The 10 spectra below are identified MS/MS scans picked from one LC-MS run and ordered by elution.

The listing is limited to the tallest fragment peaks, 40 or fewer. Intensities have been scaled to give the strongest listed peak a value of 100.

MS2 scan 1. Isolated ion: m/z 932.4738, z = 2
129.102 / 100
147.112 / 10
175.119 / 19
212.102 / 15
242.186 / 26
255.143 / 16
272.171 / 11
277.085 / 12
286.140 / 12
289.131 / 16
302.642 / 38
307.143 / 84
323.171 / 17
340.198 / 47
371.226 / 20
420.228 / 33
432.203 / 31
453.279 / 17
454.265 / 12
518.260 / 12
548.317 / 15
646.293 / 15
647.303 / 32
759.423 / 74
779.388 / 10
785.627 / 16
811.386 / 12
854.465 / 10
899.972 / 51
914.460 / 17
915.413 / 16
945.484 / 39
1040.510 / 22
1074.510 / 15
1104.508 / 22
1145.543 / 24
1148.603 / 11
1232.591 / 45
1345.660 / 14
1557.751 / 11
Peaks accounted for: 147.112 (y(1) +K) | 307.143 (y(2) +C[+57.0215]) | 420.228 (y(3) +I) | 548.317 (y(4) +K) | 759.423 (y(6) +PN) | 945.484 (y(8) +GE) | 1074.510 (y(9) +E) | 1145.543 (y(10) +A) | 1232.591 (y(11) +S) | 1345.660 (y(12) +L) | 811.386 (y(14) 2+ +EM[+15.9949]) | 242.186 (b(2) +LK) | 371.226 (b(3) +E) | 518.260 (b(4) +M[+15.9949]) | 1104.508 (b(10)) | 129.102 (y(1)-H2O) | 289.131 (y(2)-H2O) | 1557.751 (y(14)-CH4SO) | 454.265 (b(4)-CH4SO) | 899.972 (prec-CH4SO 2+) | 212.102 (internal-PN) | 277.085 (internal-EM[+15.9949]) | 340.198 (internal-PNK) | 453.279 (internal-PNKI)
First choice: LKEM[+15.9949]LSAEGEPNKIC[+57.0215]K isolated at M+1
P(correct): 0.99
Calculated monoisotopic mass: 1861.9278 Da
Explained intensity: 71%
Order not shown by the fragments: L1-K2, G9-E10, P11-N12

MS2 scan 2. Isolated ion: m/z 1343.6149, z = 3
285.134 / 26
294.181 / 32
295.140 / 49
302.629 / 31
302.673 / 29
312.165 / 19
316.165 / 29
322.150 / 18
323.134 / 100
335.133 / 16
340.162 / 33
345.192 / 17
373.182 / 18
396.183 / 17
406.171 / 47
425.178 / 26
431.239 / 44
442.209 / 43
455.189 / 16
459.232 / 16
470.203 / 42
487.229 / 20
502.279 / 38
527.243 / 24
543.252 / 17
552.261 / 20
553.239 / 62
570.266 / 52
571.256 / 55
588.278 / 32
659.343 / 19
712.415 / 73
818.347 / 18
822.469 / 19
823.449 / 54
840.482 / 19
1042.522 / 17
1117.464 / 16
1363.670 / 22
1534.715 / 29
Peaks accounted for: 294.181 (y(2) +FK) | 431.239 (y(3) +H) | 502.279 (y(4) +A) | 712.415 (y(6) +PL) | 840.482 (y(7) +Q) | 1042.522 (y(9) +SD) | 1363.670 (y(12) +SSF) | 1534.715 (y(14) +GN) | 340.162 (b(4)) | 487.229 (b(5) +F) | 588.278 (b(6) +T) | 823.449 (y(7)-NH3) | 322.150 (b(4)-H2O) | 323.134 (b(4)-NH3) | 470.203 (b(5)-NH3) | 570.266 (b(6)-H2O) | 571.256 (b(6)-NH3) | 312.165 (a(4)) | 459.232 (a(5)) | 285.134 (internal-HF) | 316.165 (internal-PAF)
First choice: NGPAFTPSTSTASADSEVQIAQDSMGNSSFSDQPLAHFK isolated at M+1
P(correct): 0.85
Lower-ranked matches: another sequence or form (0.15)
Calculated monoisotopic mass: 4026.8178 Da
Explained intensity: 60%
Order not shown by the fragments: N1-A4, P7-M25, G26-N27, S28-F30, S31-D32, P34-L35, F38-K39

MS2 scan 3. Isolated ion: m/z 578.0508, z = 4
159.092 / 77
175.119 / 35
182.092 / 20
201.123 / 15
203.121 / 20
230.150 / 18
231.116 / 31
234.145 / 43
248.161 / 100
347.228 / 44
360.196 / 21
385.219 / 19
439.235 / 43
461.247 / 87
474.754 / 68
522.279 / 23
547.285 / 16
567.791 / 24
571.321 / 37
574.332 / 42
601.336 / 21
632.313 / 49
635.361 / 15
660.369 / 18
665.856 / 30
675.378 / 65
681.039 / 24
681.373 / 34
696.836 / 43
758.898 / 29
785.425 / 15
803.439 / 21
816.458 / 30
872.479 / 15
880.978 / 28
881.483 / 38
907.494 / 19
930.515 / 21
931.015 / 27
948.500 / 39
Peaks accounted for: 175.119 (y(1) +R) | 360.196 (y(3) +AN) | 461.247 (y(4) +T) | 574.332 (y(5) +L) | 675.378 (y(6) +T) | 803.439 (y(7) +Q) | 385.219 (b(3) +RID) | 522.279 (b(4) +H) | 635.361 (b(5) +L) | 439.235 (b(7) 2+ +NQ) | 948.500 (b(8) +A) | 474.754 (b(8) 2+) | 567.791 (b(9) 2+ +W) | 632.313 (b(10) 2+ +E) | 696.836 (b(11) 2+ +E) | 785.425 (y(7)-H2O) | 159.092 (Imm-W)
First choice: RIDHLNQAWEELQTLTANR isolated at M+1
P(correct): 0.99
Calculated monoisotopic mass: 2307.1720 Da
Explained intensity: 50%
Order not shown by the fragments: R1-D3, N6-Q7, A17-N18

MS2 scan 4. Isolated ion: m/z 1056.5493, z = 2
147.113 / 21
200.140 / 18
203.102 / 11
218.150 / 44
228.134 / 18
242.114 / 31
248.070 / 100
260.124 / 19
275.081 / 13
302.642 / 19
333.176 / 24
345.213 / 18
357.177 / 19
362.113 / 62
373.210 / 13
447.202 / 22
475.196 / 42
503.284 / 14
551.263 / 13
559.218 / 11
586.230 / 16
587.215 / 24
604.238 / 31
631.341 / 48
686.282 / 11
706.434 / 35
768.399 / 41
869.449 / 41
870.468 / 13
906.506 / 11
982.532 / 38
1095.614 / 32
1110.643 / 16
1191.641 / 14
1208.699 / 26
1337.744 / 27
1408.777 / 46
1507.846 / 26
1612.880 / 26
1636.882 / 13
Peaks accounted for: 147.113 (y(1) +K) | 218.150 (y(2) +A) | 333.176 (y(3) +D) | 503.284 (y(5) +AV) | 631.341 (y(7) +GA) | 768.399 (y(8) +H) | 869.449 (y(9) +T) | 982.532 (y(10) +L) | 1095.614 (y(11) +L) | 1208.699 (y(12) +L) | 1337.744 (y(13) +E) | 1408.777 (y(14) +A) | 1507.846 (y(15) +V) | 1636.882 (y(16) +E) | 248.070 (b(2) +SC[+57.0215]) | 362.113 (b(3) +N) | 475.196 (b(4) +L) | 604.238 (b(5) +E) | 200.140 (y(2)-H2O) | 586.230 (b(5)-H2O) | 587.215 (b(5)-NH3) | 686.282 (b(6)-NH3) | 447.202 (a(4)) | 228.134 (internal-NL) | 275.081 (internal-C[+57.0215]N) | 357.177 (internal-NLE)
First choice: SC[+57.0215]NLEVAELLLTHGAAVDAK isolated at M+1
P(correct): 0.99
Calculated monoisotopic mass: 2110.0729 Da
Explained intensity: 77%
Order not shown by the fragments: S1-C2, G14-A15, A16-V17

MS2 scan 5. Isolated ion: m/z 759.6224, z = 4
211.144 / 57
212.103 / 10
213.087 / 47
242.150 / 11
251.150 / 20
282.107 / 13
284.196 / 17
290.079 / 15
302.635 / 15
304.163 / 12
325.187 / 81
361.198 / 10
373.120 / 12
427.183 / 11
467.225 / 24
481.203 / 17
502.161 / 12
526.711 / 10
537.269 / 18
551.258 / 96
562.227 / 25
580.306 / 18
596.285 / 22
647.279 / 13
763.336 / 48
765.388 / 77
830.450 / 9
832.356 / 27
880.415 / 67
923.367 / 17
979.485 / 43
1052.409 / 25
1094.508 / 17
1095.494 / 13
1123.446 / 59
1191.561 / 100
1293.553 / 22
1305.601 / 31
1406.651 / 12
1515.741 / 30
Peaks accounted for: 304.163 (y(2) +ER) | 467.225 (y(3) +Y) | 580.306 (y(4) +L) | 765.388 (y(6) +GQ) | 880.415 (y(7) +D) | 979.485 (y(8) +V) | 1094.508 (y(9) +D) | 1191.561 (y(10) +P) | 596.285 (y(10) 2+) | 1305.601 (y(11) +N) | 1515.741 (y(13) +PI) | 251.150 (b(2) +HL) | 551.258 (b(5) +QGD) | 763.336 (b(7) +PD) | 923.367 (b(8) +C[+57.0215]) | 1052.409 (b(9) +E) | 526.711 (b(9) 2+) | 1123.446 (b(10) +A) | 562.227 (b(10) 2+) | 1293.553 (b(12) +LG) | 647.279 (b(12) 2+) | 361.198 (b(3)-H2O) | 211.144 (internal-IP) | 212.103 (internal-NP) | 213.087 (internal-DP) | 242.150 (internal-LQ) | 284.196 (internal-LGL) | 290.079 (internal-C[+57.0215]E) | 325.187 (internal-PIN) | 373.120 (internal-PDC[+57.0215]) | 427.183 (internal-PDVD) | 502.161 (internal-PDC[+57.0215]E) | 537.269 (internal-PINPD)
First choice: HLQGDPDC[+57.0215]EALGLIPINPDVDGQLYER isolated at M+1
P(correct): 0.99
Calculated monoisotopic mass: 3033.4502 Da
Explained intensity: 91%
Order not shown by the fragments: H1-L2, Q3-D5, P6-D7, L11-G12, P15-I16, G22-Q23, E26-R27

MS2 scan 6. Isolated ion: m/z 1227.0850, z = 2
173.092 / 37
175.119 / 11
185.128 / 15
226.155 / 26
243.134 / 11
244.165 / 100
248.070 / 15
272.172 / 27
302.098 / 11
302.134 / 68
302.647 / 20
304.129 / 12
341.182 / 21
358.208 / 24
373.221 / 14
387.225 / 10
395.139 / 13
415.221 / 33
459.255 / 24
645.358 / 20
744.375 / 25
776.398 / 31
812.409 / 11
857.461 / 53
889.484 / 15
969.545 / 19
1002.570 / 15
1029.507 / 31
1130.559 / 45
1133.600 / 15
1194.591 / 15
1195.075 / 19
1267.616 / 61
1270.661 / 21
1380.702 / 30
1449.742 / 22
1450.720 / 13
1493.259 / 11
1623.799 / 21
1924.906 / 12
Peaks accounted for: 244.165 (y(2) +PK) | 358.208 (y(3) +N) | 459.255 (y(4) +T) | 645.358 (y(6) +SV) | 776.398 (y(7) +M) | 889.484 (y(8) +I) | 1002.570 (y(9) +L) | 1133.600 (y(10) +M) | 1270.661 (y(11) +H) | 185.128 (b(2) +IA) | 226.155 (y(2)-H2O) | 341.182 (y(3)-NH3) | 302.098 (internal-DEG)
First choice: IAYDEGWM[+15.9949]AEHMLIMSVTNPK isolated at M+1
P(correct): 0.90
Calculated monoisotopic mass: 2451.1273 Da
Explained intensity: 34%
Order not shown by the fragments: I1-A2, Y3-E10, S16-V17, P20-K21

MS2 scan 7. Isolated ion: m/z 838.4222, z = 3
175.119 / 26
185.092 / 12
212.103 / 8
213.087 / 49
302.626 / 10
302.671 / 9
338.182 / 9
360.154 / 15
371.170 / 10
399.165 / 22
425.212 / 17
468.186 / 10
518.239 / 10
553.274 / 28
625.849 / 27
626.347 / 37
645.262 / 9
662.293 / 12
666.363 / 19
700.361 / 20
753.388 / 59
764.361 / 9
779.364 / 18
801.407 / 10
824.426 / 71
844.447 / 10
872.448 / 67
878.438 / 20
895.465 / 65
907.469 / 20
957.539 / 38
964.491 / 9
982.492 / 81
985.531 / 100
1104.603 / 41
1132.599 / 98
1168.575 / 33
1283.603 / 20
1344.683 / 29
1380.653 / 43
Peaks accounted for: 175.119 (y(1) +R) | 338.182 (y(2) +Y) | 425.212 (y(3) +S) | 553.274 (y(4) +Q) | 666.363 (y(5) +I) | 753.388 (y(6) +S) | 824.426 (y(7) +A) | 895.465 (y(8) +A) | 982.492 (y(9) +S) | 1168.575 (y(10) +W) | 1283.603 (y(11) +D) | 1380.653 (y(12) +P) | 764.361 (y(13) 2+ +F) | 700.361 (b(6)) | 801.407 (b(7) +T) | 872.448 (b(8) +A) | 985.531 (b(9) +I) | 1132.599 (b(10) +F) | 1344.683 (b(12) +PD) | 878.438 (y(8)-NH3) | 964.491 (y(9)-H2O) | 844.447 (a(8)) | 957.539 (a(9)) | 1104.603 (a(10)) | 185.092 (internal-PD-CO) | 213.087 (internal-PD) | 360.154 (internal-FPD) | 399.165 (internal-PDW)
First choice: SLDRLDTAIFPDWSAASIQSYR isolated at M+1
P(correct): 0.99
Calculated monoisotopic mass: 2511.2394 Da
Explained intensity: 85%
Order not shown by the fragments: S1-D6

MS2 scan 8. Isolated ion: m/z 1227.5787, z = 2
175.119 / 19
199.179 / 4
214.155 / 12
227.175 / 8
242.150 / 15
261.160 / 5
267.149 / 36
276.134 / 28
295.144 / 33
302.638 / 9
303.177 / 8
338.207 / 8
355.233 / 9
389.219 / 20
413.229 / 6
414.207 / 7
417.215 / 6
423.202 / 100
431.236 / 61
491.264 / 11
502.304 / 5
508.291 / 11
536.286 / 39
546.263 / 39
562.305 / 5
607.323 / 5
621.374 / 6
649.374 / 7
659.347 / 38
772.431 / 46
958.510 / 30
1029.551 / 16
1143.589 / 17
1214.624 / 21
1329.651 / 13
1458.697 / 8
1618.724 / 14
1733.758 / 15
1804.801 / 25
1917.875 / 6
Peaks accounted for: 175.119 (y(1) +R) | 303.177 (y(2) +Q) | 431.236 (y(3) +Q) | 546.263 (y(4) +D) | 659.347 (y(5) +L) | 772.431 (y(6) +L) | 958.510 (y(7) +W) | 1029.551 (y(8) +A) | 1143.589 (y(9) +N) | 1214.624 (y(10) +A) | 1329.651 (y(11) +D) | 1458.697 (y(12) +E) | 1618.724 (y(13) +C[+57.0215]) | 1733.758 (y(14) +D) | 1804.801 (y(15) +A) | 1917.875 (y(16) +I) | 295.144 (b(2) +FF) | 423.202 (b(3) +Q) | 536.286 (b(4) +L) | 649.374 (b(5) +I) | 413.229 (y(3)-H2O) | 414.207 (y(3)-NH3) | 267.149 (a(2)) | 508.291 (a(4)) | 621.374 (a(5)) | 199.179 (internal-LI-CO) | 214.155 (internal-QL-CO) | 227.175 (internal-LI) | 242.150 (internal-QL) | 276.134 (internal-FQ) | 355.233 (internal-QLI) | 389.219 (internal-FQL) | 502.304 (internal-FQLI)
First choice: FFQLIADC[+57.0215]EDANAWLLDQQR isolated at M+1
P(correct): 0.99
Calculated monoisotopic mass: 2452.1481 Da
Explained intensity: 94%
Order not shown by the fragments: none

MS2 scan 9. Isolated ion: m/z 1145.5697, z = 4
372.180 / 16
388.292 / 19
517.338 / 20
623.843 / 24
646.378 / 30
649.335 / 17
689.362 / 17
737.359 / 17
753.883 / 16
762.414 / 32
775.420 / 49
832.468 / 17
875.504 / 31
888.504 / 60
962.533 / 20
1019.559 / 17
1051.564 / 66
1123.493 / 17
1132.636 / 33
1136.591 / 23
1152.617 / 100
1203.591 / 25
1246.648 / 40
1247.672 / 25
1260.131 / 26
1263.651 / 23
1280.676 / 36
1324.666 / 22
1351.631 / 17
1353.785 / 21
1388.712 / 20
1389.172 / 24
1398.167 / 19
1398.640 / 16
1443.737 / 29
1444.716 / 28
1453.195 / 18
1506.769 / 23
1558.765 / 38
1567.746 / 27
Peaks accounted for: 388.292 (y(3) +LKK) | 517.338 (y(4) +E) | 646.378 (y(5) +E) | 775.420 (y(6) +E) | 888.504 (y(7) +L) | 1051.564 (y(8) +Y) | 1152.617 (y(9) +T) | 1280.676 (y(10) +Q) | 1443.737 (y(11) +Y) | 1558.765 (y(12) +D) | 649.335 (b(6)) | 762.414 (b(7) +L) | 875.504 (b(8) +L) | 962.533 (b(9) +S) | 1019.559 (b(10) +G) | 1132.636 (b(11) +I) | 623.843 (b(12) 2+ +N) | 689.362 (b(13) 2+ +M) | 1506.769 (b(14) +E) | 753.883 (b(14) 2+) | 1203.591 (b(22) 2+) | 1260.131 (b(23) 2+ +L) | 1324.666 (b(24) 2+ +E) | 1453.195 (b(26) 2+ +QE) | 1263.651 (y(10)-NH3) | 1389.172 (y(23)-NH3 2+)
First choice: AETLPHLLSGINMEYIGETHQALEQELDYQTYLEEELKK isolated at M+3
P(correct): 0.90
Lower-ranked matches: AETLPHLLSGINMEYIGETHQALEQ[+0.9840]ELDYQTYLEEELKK isolated at M+2 (0.10)
Calculated monoisotopic mass: 4575.2367 Da
Explained intensity: 73%
Order not shown by the fragments: A1-H6, Y15-A22, Q25-E26, L37-K39

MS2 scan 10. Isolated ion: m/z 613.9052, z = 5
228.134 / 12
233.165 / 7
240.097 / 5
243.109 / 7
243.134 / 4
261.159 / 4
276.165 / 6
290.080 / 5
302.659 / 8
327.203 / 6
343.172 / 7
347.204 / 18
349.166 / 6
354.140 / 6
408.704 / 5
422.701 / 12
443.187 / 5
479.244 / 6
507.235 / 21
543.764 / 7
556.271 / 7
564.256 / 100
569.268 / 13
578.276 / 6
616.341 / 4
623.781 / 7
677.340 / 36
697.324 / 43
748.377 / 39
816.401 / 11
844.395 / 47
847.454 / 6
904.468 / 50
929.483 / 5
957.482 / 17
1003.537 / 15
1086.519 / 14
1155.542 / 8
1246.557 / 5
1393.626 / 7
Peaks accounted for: 276.165 (y(2) +TR) | 347.204 (y(3) +A) | 507.235 (y(4) +C[+57.0215]) | 564.256 (y(5) +G) | 677.340 (y(6) +I) | 748.377 (y(7) +A) | 847.454 (y(8) +V) | 904.468 (y(9) +G) | 1003.537 (y(10) +V) | 343.172 (b(3) +DAR) | 569.268 (b(5) +PE) | 697.324 (b(6) +Q) | 349.166 (b(6) 2+) | 844.395 (b(7) +F) | 422.701 (b(7) 2+) | 957.482 (b(8) +I) | 479.244 (b(8) 2+) | 1086.519 (b(9) +E) | 543.764 (b(9) 2+) | 1246.557 (b(10) +C[+57.0215]) | 623.781 (b(10) 2+) | 1393.626 (b(11) +F) | 816.401 (a(7)) | 929.483 (a(8)) | 228.134 (internal-NL) | 233.165 (internal-FI-CO) | 243.109 (internal-QN) | 243.134 (internal-IE) | 261.159 (internal-FI) | 290.080 (internal-EC[+57.0215]) | 327.203 (internal-NLV) | 443.187 (internal-AEQN)
First choice: DARPEQFIEC[+57.0215]FIAEQNLVGVAIGC[+57.0215]ATR isolated at M+1
P(correct): 0.95
Calculated monoisotopic mass: 3063.4906 Da
Explained intensity: 92%
Order not shown by the fragments: D1-R3, P4-E5, I12-L17, T26-R27

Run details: The sample comes from Echinococcus multilocularis. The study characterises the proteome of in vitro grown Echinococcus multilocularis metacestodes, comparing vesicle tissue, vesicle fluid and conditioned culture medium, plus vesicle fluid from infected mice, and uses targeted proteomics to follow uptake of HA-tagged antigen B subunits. Sample details: material: metacestode vesicle tissue; method: nanoLC C18, Q Exactive, data-dependent label-free. Peptides were generated by digestion with trypsin. Fragmentation | HCD.